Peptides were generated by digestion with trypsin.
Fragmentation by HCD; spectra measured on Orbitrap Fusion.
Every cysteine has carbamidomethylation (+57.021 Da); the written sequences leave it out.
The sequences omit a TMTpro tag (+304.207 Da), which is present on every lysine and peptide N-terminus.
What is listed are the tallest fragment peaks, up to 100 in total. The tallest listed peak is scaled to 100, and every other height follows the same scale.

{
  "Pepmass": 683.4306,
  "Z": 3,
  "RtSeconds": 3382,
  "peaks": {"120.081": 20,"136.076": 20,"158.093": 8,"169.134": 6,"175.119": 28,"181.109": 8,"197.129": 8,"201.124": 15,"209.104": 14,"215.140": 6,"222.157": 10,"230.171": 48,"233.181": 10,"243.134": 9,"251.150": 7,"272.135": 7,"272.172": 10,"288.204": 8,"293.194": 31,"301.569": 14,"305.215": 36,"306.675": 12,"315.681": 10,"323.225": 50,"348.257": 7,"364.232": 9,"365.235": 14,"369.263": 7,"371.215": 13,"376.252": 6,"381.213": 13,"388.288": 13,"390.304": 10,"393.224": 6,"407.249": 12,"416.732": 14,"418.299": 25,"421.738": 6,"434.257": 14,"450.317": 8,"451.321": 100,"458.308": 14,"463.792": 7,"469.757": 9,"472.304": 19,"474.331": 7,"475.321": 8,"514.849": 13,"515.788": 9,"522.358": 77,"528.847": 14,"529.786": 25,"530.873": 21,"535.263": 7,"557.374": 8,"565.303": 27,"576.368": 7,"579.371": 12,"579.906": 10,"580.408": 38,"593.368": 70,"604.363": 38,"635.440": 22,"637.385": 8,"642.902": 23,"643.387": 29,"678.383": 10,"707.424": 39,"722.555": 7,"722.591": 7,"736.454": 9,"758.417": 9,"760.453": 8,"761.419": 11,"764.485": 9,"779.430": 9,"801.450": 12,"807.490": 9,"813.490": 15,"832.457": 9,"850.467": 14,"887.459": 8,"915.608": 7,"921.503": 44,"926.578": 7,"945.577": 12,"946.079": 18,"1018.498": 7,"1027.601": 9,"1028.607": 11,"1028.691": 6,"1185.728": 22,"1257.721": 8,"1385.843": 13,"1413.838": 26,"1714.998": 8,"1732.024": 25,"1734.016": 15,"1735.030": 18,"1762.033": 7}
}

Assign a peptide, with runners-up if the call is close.
LRQQLIEVEIAK
Confidence: almost certain

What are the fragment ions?
305.215 = cleaved tag | 390.304 = a1 | 407.249 = b4-NH3²⁺ | 418.299 = b1 | 451.321 = y1 | 463.792 = b5-NH3²⁺ | 472.304 = b5²⁺ | 522.358 = y2 | 528.847 = b6²⁺ | 557.374 = b2-NH3 | 593.368 = b7²⁺ | 635.440 = y3 | 642.902 = b8²⁺ | 707.424 = b9²⁺ | 764.485 = y4 | 813.490 = b4-NH3 | 926.578 = b5-NH3 | 1185.728 = b7 | 1385.843 = a9 | 1413.838 = b9

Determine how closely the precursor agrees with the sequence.
Compared with the calculated m/z (683.4290), the error amounts to +2.4 ppm.

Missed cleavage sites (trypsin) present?
1 found, after R2.

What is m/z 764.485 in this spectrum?
The m/z 764.485 peak is y4, meaning the last 4 residues (EIAK), charge 1+.

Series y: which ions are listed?
y1, y2, y3 and y4.